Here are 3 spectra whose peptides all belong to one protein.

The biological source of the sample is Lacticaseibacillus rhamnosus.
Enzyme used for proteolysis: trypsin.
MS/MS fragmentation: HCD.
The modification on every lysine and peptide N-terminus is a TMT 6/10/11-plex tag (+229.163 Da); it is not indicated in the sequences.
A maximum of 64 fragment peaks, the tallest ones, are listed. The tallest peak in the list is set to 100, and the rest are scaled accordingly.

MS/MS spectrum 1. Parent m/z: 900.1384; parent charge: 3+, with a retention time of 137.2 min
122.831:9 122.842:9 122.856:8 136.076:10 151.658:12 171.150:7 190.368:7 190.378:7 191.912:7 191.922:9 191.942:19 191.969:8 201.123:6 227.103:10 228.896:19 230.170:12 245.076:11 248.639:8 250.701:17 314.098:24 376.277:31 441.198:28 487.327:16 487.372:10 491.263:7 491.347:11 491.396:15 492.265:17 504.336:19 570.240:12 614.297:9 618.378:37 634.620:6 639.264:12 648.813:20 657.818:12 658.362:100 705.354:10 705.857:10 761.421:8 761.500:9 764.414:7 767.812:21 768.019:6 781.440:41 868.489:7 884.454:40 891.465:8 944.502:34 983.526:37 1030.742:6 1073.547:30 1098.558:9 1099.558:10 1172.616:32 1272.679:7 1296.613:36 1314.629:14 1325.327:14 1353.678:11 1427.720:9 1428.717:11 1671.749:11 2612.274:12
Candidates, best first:
1. GELEPEVDESLVVEYYNQK - confident
Assignments:
122.831 9 ?
122.842 9 ?
122.856 8 ?
136.076 10 Imm-Y
151.658 12 ?
171.150 7 ?
190.368 7 ?
190.378 7 ?
191.912 7 ?
191.922 9 ?
191.942 19 ?
191.969 8 ?
201.123 6 int SL
227.103 10 int EP
228.896 19 ?
230.170 12 tag ion
245.076 11 int DE
248.639 8 ?
250.701 17 ?
314.098 24 ?
376.277 31 y1
441.198 28 int PEVD
487.327 16 ?
487.372 10 ?
491.263 7 ?
491.347 11 ?
491.396 15 ?
492.265 17 ?
504.336 19 y2
570.240 12 int PEVDE
614.297 9 ?
618.378 37 y3
634.620 6 ?
639.264 12 ?
648.813 20 ?
657.818 12 ?
658.362 100 b4
705.354 10 ?
705.857 10 ?
761.421 8 ?
761.500 9 ?
764.414 7 y4-NH3
767.812 21 ?
768.019 6 ?
781.440 41 y4
868.489 7 ?
884.454 40 b6
891.465 8 ?
944.502 34 y5
983.526 37 b7
1030.742 6 ?
1073.547 30 y6
1098.558 9 b8
1099.558 10 b8 M+1
1172.616 32 y7
1272.679 7 ?
1296.613 36 b10-H2O
1314.629 14 b10
1325.327 14 ?
1353.678 11 ?
1427.720 9 b11
1428.717 11 b11 M+1
1671.749 11 ?
2612.274 12 ?

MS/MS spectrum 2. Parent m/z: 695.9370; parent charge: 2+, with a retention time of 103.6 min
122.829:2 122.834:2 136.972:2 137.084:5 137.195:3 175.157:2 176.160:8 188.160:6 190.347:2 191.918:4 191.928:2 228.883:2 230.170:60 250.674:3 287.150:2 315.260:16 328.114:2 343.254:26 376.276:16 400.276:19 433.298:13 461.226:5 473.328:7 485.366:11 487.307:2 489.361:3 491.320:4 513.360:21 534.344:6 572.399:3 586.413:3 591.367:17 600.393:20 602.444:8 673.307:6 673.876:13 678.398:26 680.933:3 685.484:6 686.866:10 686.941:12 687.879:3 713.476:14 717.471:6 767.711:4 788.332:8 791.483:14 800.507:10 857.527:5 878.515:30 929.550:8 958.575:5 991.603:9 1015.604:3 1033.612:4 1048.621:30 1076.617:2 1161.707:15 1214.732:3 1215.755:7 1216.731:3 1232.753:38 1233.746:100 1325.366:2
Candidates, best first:
1. LGLSLSGTGK - confident
Assignments:
122.829 2 ?
122.834 2 ?
136.972 2 ?
137.084 5 ?
137.195 3 ?
175.157 2 ?
176.160 8 ?
188.160 6 ?
190.347 2 ?
191.918 4 ?
191.928 2 ?
228.883 2 ?
230.170 60 tag ion
250.674 3 ?
287.150 2 ?
315.260 16 a1
328.114 2 ?
343.254 26 b1
376.276 16 y1
400.276 19 b2
433.298 13 y2
461.226 5 ?
473.328 7 ?
485.366 11 a3
487.307 2 ?
489.361 3 ?
491.320 4 ?
513.360 21 b3
534.344 6 y3
572.399 3 a4
586.413 3 ?
591.367 17 y4
600.393 20 b4
602.444 8 ?
673.307 6 ?
673.876 13 ?
678.398 26 y5
680.933 3 ?
685.484 6 a5
686.866 10 ?
686.941 12 ?
687.879 3 ?
713.476 14 b5
717.471 6 ?
767.711 4 ?
788.332 8 ?
791.483 14 y6
800.507 10 b6
857.527 5 b7
878.515 30 y7
929.550 8 ?
958.575 5 b8
991.603 9 y8
1015.604 3 b9
1033.612 4 ?
1048.621 30 y9
1076.617 2 ?
1161.707 15 ?
1214.732 3 ?
1215.755 7 ?
1216.731 3 ?
1232.753 38 ?
1233.746 100 ?
1325.366 2 ?

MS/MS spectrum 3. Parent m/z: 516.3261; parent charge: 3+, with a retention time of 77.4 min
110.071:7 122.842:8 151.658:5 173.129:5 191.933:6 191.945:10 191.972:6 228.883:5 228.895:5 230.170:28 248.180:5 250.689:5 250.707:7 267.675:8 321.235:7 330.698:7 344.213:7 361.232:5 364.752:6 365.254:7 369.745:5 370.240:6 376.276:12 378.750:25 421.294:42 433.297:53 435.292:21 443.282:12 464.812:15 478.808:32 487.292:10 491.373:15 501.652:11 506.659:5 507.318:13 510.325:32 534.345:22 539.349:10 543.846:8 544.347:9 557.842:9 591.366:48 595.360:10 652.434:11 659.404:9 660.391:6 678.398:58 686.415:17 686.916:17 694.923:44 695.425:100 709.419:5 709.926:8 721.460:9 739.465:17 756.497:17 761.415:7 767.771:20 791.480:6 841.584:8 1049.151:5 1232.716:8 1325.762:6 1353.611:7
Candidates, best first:
1. RLGLSLSGTGK - confident
Assignments:
110.071 7 ?
122.842 8 ?
151.658 5 ?
173.129 5 ?
191.933 6 ?
191.945 10 ?
191.972 6 ?
228.883 5 ?
228.895 5 ?
230.170 28 tag ion
248.180 5 ?
250.689 5 ?
250.707 7 ?
267.675 8 y3^2+
321.235 7 ?
330.698 7 y5-H2O^2+
344.213 7 ?
361.232 5 ?
364.752 6 ?
365.254 7 ?
369.745 5 b5-H2O^2+
370.240 6 b5-NH3^2+
376.276 12 y1
378.750 25 b5^2+
421.294 42 ?
433.297 53 y2
435.292 21 b6^2+
443.282 12 ?
464.812 15 ?
478.808 32 b7^2+
487.292 10 ?
491.373 15 ?
501.652 11 ?
506.659 5 ?
507.318 13 b8^2+
510.325 32 precursor-H2O^3+
534.345 22 y3
539.349 10 b3-NH3
543.846 8 ?
544.347 9 ?
557.842 9 b9^2+
591.366 48 y4
595.360 10 ?
652.434 11 b4-NH3
659.404 9 ?
660.391 6 y5-H2O
678.398 58 y5
686.415 17 ?
686.916 17 ?
694.923 44 ?
695.425 100 ?
709.419 5 ?
709.926 8 ?
721.460 9 ?
739.465 17 b5-NH3
756.497 17 b5
761.415 7 ?
767.771 20 ?
791.480 6 y6
841.584 8 ?
1049.151 5 ?
1232.716 8 ?
1325.762 6 ?
1353.611 7 ?

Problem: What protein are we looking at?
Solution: Small ribosomal subunit protein uS4 (rpsD, A0A0D6UAV8).

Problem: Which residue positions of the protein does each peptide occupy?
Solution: RLGLSLSGTGK (14-24), LGLSLSGTGK (15-24), GELEPEVDESLVVEYYNQK (184-202).

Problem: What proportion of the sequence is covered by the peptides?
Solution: Together they cover 30 out of 203 residues (15%).